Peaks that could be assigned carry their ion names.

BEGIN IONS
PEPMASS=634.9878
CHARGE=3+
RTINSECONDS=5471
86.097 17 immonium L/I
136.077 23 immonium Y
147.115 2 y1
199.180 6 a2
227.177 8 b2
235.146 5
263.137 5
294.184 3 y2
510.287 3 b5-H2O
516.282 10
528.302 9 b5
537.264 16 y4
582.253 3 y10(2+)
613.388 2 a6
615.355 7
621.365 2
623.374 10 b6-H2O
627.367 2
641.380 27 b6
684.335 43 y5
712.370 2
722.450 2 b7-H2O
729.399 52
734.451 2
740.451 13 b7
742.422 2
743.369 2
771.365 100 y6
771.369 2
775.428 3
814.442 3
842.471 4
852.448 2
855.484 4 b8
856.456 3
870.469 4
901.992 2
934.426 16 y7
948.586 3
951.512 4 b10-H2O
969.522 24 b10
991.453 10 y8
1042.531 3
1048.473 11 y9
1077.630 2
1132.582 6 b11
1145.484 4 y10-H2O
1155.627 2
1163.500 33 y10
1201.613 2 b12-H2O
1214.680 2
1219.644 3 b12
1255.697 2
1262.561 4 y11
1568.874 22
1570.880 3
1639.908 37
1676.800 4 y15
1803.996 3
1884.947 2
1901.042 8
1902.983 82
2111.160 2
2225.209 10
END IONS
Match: LLAETLVDGGYSFDQFK
Posterior probability: 0.99
Alternative assignments: nothing close
Mods: none; Formula: C88H131N19O28; Theoretical neutral mass: 1901.9411 Da; Mass error: +0.2 ppm; Explained intensity: 58%; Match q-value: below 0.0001; Source protein: Probable cytosol aminopeptidase (pepA, A0A5E6RY55); Position in protein: 128-144; Species: Pseudomonas fluorescens; Stretches of unproven order: A3-T5, D14-Q15
Apparently also in the isolation window: VYAPVGTHETLLAYLVR/3 at m/z 634.69, with 263.137 [b2]; 734.451 [y6]; 948.586 [y8]; 1077.630 [y9]; 1214.680 [y10]; 1568.874 [y14]; 1639.908 [y15]

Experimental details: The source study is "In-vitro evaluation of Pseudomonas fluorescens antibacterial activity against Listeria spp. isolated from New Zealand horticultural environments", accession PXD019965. Species of origin: Pseudomonas fluorescens. enzyme=trypsin. Mass spectrometer used: TripleTOF 6600.